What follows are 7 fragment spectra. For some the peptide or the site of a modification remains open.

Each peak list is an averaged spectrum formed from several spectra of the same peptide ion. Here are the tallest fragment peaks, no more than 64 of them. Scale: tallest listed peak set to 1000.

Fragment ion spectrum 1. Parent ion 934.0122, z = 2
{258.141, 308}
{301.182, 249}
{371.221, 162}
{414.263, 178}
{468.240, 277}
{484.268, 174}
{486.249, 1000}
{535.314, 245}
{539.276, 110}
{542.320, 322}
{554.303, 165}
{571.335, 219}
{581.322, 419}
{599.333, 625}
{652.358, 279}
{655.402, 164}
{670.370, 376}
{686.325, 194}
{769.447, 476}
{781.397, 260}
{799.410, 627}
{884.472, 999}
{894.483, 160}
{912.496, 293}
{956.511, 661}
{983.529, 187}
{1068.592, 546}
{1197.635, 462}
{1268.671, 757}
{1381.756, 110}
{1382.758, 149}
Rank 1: SVALDIAELADNLQLGPK, probability 99%
Bond coverage: 13 of 17
Stretches of unproven order: S1-A3, G16-K18
Assigned peaks:
  258.141 b3
  301.182 y3
  371.221 b4
  414.263 y4
  468.240 b5-H2O
  486.249 b5
  542.320 y5
  571.335 a6
  581.322 b6-H2O
  599.333 b6
  652.358 b7-H2O
  655.402 y6
  670.370 b7
  769.447 y7
  781.397 b8-H2O
  799.410 b8
  884.472 y8
  894.483 b9-H2O
  912.496 b9
  983.529 b10
  1068.592 y10
  1197.635 y11
  1268.671 y12
  1381.756 y13
  1382.758 y13 isotope

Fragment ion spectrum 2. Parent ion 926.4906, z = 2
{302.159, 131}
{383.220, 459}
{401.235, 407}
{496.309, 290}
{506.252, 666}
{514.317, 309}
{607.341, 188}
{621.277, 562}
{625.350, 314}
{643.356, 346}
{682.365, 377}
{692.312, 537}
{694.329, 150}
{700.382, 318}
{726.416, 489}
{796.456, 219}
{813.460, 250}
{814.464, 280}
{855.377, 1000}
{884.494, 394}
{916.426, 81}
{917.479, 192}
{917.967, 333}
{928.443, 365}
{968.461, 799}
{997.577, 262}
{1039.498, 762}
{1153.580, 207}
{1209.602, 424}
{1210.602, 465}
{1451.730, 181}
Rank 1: SLTVLEGLALYADPDFK, probability 99%
Bond coverage: 10 of 16
Stretches of unproven order: S1-V4, P14-K17
Assigned peaks:
  383.220 b4-H2O
  401.235 b4
  496.309 b5-H2O
  506.252 y4
  514.317 b5
  621.277 y5
  625.350 b6-H2O
  643.356 b6
  682.365 b7-H2O
  692.312 y6
  700.382 b7
  813.460 b8
  855.377 y7
  884.494 b9
  917.479 precursor-H2O²⁺
  917.967 precursor-NH3²⁺
  968.461 y8
  997.577 b10
  1039.498 y9
  1209.602 y11
  1210.602 y11 isotope
  1451.730 y13

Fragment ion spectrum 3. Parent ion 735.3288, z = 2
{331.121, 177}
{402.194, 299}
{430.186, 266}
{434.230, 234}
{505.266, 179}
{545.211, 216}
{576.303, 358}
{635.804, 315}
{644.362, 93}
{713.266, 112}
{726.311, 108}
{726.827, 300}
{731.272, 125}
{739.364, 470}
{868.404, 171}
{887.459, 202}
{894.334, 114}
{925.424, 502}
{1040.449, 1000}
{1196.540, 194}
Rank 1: SADGVDGEYAATASR, probability 99%
Bond coverage: 9 of 14
Stretches of unproven order: S1-D3, T12-R15
Assigned peaks:
  331.121 b4
  402.194 a5
  430.186 b5
  434.230 y4
  505.266 y5
  545.211 b6
  576.303 y6
  713.266 b8-H2O
  726.311 precursor-H2O²⁺
  731.272 b8
  739.364 y7
  868.404 y8
  894.334 b9
  925.424 y9
  1040.449 y10
  1196.540 y12

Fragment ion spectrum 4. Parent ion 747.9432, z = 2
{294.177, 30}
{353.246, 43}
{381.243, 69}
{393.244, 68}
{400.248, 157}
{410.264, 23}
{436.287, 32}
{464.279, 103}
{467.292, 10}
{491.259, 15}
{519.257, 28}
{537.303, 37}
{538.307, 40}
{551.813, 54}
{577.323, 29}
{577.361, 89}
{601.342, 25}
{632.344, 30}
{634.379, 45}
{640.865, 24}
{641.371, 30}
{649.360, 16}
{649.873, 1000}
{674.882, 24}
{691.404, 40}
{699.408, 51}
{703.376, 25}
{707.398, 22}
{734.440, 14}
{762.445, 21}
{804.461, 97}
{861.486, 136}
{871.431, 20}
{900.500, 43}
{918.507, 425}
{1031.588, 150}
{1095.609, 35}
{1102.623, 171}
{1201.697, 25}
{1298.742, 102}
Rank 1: PVPVAIGGPGLHPGVK, probability 99%
Bond coverage: 11 of 15
Stretches of unproven order: P9-L11, P13-V15
Assigned peaks:
  294.177 b3
  381.243 int(PVAI)
  393.244 b4
  400.248 y4
  436.287 a5
  464.279 b5
  537.303 y5
  551.813 y12²⁺
  577.361 b6
  601.342 y13²⁺
  634.379 b7
  649.873 y14²⁺
  674.882 b15²⁺
  691.404 b8
  699.408 y15²⁺
  804.461 y8
  861.486 y9
  918.507 y10
  1031.588 y11
  1095.609 b12
  1102.623 y12
  1201.697 y13
  1298.742 y14

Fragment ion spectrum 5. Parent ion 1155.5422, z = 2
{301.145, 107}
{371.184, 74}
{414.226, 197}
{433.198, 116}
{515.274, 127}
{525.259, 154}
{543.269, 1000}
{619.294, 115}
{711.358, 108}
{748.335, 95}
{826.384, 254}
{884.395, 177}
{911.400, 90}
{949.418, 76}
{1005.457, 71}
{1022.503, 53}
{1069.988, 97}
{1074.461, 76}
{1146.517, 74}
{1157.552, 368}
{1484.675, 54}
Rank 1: TAQLEPADPVDVYYESVGNDK, probability 99%
Bond coverage: 11 of 20
Stretches of unproven order: T1-Q3, P6-A7, P9-V10, D11-V12, S16-V17, G18-K21
Assigned peaks:
  301.145 b3
  371.184 int(QLE)
  414.226 b4
  433.198 y4
  515.274 a5
  525.259 b5-H2O
  543.269 b5
  619.294 y6
  711.358 b7
  748.335 y7
  826.384 b8
  884.395 y16²⁺
  911.400 y8
  1005.457 y18²⁺
  1022.503 b10
  1074.461 y9
  1146.517 precursor-H2O²⁺
  1484.675 y13

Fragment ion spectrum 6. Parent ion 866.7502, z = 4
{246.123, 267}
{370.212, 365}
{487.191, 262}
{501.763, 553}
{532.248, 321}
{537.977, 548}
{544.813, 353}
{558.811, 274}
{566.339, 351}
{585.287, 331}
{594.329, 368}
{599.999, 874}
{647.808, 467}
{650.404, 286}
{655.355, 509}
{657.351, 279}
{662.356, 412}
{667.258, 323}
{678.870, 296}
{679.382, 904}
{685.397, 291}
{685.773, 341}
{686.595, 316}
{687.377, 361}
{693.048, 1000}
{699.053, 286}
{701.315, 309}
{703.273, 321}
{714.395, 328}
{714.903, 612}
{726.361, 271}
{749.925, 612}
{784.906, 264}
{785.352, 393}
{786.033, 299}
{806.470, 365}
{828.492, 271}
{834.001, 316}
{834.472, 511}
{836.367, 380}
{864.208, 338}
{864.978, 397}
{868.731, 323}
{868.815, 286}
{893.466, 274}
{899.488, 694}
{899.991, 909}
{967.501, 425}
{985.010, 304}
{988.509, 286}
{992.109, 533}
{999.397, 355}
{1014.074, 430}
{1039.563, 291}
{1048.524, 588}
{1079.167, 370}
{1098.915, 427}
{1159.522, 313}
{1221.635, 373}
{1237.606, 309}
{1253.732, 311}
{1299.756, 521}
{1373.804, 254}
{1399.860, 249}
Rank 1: RLPVAAHADALAAVAAIDAPSLAPAPALLLFLTSR, probability 60%
Assigned peaks:
  501.763 b10²⁺
  537.977 b17³⁺
  599.999 b19³⁺
  678.870 b14²⁺
  685.397 y13²⁺
  699.053 b22³⁺
  714.395 b15²⁺
  749.925 b16²⁺
  806.470 b17²⁺
  834.001 y16²⁺
  899.488 b19²⁺
  899.991 b19²⁺ isotope
  1039.563 b22-NH3²⁺
  1299.756 b28-NH3²⁺

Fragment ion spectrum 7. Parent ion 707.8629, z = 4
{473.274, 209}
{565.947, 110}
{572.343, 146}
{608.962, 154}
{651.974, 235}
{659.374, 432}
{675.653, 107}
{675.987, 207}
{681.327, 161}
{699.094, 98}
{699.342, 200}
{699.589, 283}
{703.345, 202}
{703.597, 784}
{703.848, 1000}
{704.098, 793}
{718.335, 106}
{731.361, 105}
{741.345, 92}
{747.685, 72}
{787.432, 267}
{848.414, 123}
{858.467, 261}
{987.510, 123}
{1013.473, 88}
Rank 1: QNHTYRPNRPLTPHEEAQSVGQLR, probability 90%
Bond coverage: 6 of 23
Stretches of unproven order: Q1-E15, G21-R24
Assigned peaks:
  473.274 y4
  572.343 y5
  659.374 y6
  681.327 b17³⁺
  703.345 precursor-H2O⁴⁺
  703.597 precursor-NH3⁴⁺
  703.848 precursor-NH3⁴⁺ isotope
  704.098 precursor-NH3⁴⁺ 2nd isotope
  731.361 b12-NH3²⁺
  787.432 y7
  848.414 b14-NH3²⁺
  858.467 y8
  987.510 y9

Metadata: The sample derives from Zea mays. Spectra were acquired by CID fragmentation.